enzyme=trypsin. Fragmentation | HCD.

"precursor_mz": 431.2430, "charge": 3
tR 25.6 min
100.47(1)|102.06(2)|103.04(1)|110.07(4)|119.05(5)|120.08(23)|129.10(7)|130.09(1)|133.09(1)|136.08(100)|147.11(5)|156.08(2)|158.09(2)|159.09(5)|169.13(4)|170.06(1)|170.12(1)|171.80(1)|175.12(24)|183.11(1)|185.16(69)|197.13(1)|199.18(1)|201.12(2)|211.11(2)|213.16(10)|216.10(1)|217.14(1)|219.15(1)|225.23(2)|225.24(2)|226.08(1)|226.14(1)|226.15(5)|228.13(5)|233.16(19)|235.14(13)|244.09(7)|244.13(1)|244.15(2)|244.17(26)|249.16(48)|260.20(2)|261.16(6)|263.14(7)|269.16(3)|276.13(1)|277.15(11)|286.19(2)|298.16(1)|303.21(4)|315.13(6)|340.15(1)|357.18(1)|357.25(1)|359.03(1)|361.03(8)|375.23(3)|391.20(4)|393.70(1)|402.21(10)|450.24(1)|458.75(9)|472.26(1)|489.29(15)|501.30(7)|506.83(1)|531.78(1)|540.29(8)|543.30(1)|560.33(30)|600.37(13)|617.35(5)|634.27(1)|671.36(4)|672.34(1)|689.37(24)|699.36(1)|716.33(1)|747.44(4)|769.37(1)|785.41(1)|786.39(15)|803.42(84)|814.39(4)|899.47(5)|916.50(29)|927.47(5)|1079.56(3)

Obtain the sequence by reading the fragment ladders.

The precursor is at m/z 431.2430, its charge is 3+, and its neutral mass is 1290.707 Da.

In the y series, reading runs from the C-terminus and begins at water plus a proton (19.018):
y1 175.12: +156.10 = R
y2 303.21: +128.09 = K
y3 489.29: +186.08 = W
y4 560.33: +71.04 = A
y5 689.37: +129.04 = E
y7 916.50: +227.13 = tentatively A + R, or L/I + N, or Q + V, order unknown
y8 1079.56: +163.06 = Y
Remaining mass between the last y ion and MH+: 212.15 = tentatively L/I + V, order unknown

Sequence with mass gaps: <212.15>Y<227.13>EAWKR.

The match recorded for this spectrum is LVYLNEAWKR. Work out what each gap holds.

Gap 212.15 -> LV (212.152)
Gap 227.13 -> LN (227.127)
Whole peptide: calculated 1290.708 Da, measured 1290.707.

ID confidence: confident, 99%
Peak assignments: immonium E at 102.06, immonium Y at 136.08, y1-NH3 at 158.09, immonium W at 159.09, y1 at 175.12, a2 at 185.16, b2 at 213.16, int(NE-CO) at 216.10, int(NE-H2O) at 226.08, int(LN) at 228.13, int(VY-CO) at 235.14, int(NE) at 244.09, int(YL-CO) at 249.16, int(VY) at 263.14, int(YL) at 277.15, y2-NH3 at 286.19, y2 at 303.21, int(NEA) at 315.13, int(LNE) at 357.18, int(YLN) at 391.20, y6-NH3 2+ at 393.70, y6 2+ at 402.21, y7-NH3 2+ at 450.24, y7 2+ at 458.75, y3-NH3 at 472.26, y3 at 489.29, y8-NH3 2+ at 531.78, y8 2+ at 540.29, y4-NH3 at 543.30, y4 at 560.33, y5-H2O at 671.36, y5-NH3 at 672.34, y5 at 689.37, y7-NH3 at 899.47, y7 at 916.50, y8 at 1079.56